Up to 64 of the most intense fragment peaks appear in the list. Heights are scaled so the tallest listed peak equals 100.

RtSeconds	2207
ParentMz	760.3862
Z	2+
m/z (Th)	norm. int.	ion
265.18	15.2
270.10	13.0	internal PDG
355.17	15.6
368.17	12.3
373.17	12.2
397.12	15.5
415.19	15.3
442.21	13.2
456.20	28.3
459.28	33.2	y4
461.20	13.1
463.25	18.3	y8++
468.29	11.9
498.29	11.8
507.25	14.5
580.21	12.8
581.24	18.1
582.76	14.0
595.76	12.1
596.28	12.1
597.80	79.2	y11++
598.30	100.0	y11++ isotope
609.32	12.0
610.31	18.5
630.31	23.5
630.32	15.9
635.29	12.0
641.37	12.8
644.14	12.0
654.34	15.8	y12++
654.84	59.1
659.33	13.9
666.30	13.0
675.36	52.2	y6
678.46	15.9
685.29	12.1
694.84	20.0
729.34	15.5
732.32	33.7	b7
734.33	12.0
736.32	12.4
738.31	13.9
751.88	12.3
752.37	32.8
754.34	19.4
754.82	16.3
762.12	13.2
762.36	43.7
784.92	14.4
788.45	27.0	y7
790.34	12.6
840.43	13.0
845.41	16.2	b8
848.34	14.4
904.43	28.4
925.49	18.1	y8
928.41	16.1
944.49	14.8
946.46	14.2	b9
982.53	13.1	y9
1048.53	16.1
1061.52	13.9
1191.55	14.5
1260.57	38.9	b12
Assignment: [-17.0265]-QTLPDGHLTDQALK (99%)
Chemical formula: C66H106N18O23 | Precursor mass error: -6.6 ppm | Bond coverage: 9 of 13 | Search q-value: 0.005 | Neutral mass: 1518.758 Da | Residues whose order the peaks leave open: Q1-T2, P4-D5, Q11-A12, L13-K14

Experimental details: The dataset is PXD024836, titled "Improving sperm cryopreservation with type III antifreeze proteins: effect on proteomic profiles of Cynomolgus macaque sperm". Recorded for this sample: organism: Macaca fascicularis; material: sperm. The proteins underwent trypsin digestion. Mass spectrometer: timsTOF Pro.